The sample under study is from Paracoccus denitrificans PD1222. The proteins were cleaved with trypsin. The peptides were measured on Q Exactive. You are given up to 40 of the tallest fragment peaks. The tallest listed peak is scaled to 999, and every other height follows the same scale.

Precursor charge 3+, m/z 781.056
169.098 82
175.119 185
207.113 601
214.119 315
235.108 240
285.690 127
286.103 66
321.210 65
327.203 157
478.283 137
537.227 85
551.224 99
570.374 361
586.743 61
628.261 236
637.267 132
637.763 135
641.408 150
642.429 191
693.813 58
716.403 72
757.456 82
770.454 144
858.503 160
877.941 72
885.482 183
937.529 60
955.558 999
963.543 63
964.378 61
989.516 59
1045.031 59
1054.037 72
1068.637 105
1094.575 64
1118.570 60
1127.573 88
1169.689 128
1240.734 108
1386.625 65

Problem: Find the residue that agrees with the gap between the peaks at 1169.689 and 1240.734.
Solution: The difference is 71.045, which corresponds to alanine (A), residue mass 71.037.

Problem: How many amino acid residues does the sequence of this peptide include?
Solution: Peptide length = 22 residues.

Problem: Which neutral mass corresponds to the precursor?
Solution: 2340.146 Da, from (m/z − 1.00728) × 3.

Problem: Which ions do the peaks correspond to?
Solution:
y1+: 175.119
a2+: 207.113
b2+: 235.108
y9++: 478.283
b10++: 551.224
b11++: 586.743
b12-H2O++: 628.261
b12++: 637.267
y6+: 642.429
b13++: 693.813
y7+: 757.456
y8+: 858.503
y9+: 955.558
b9+: 964.378
y19++: 989.516
y20-H2O++: 1045.031
y20++: 1054.037
y10+: 1068.637
y11+: 1169.689
y12+: 1240.734
b13+: 1386.625

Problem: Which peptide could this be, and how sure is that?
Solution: AYEDGGHAYHATLPTDALLGLR (high)
Likely co-fragmented peptide: VNLFIHVNFENQDEAPGLKR, charge 3, m/z 780.74; its peaks: b2+ 214.119, b3+ 327.203, y5+ 570.374, y6+ 641.408, y7+ 770.454, y8+ 885.482, b8+ 937.529